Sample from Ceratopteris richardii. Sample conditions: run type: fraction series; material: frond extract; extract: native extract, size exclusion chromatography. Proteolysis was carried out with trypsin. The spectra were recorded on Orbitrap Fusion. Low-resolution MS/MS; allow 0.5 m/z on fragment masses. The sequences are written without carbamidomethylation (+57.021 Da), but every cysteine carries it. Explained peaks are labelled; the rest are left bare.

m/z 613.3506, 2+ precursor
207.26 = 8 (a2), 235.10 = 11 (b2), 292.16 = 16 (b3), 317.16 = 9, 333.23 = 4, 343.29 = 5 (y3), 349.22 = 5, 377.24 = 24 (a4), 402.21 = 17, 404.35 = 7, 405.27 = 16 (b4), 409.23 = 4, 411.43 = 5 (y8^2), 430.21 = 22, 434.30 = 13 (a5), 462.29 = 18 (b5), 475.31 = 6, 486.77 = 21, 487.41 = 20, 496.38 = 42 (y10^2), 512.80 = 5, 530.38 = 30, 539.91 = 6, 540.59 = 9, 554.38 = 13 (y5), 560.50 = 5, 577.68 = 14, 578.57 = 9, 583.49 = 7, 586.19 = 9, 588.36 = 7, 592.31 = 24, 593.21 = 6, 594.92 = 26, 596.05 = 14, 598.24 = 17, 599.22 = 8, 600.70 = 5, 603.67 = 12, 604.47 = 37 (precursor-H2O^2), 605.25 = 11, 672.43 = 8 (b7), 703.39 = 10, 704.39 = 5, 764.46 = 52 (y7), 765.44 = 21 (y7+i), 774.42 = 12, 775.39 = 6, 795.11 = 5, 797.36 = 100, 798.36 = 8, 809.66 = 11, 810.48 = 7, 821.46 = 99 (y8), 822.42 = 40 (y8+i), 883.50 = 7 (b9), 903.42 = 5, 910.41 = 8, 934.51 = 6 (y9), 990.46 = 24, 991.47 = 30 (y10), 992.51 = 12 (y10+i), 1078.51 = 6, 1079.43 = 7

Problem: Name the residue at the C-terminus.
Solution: Lysine [K].

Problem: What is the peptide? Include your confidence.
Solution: AYGIGPLPNPVK (99%)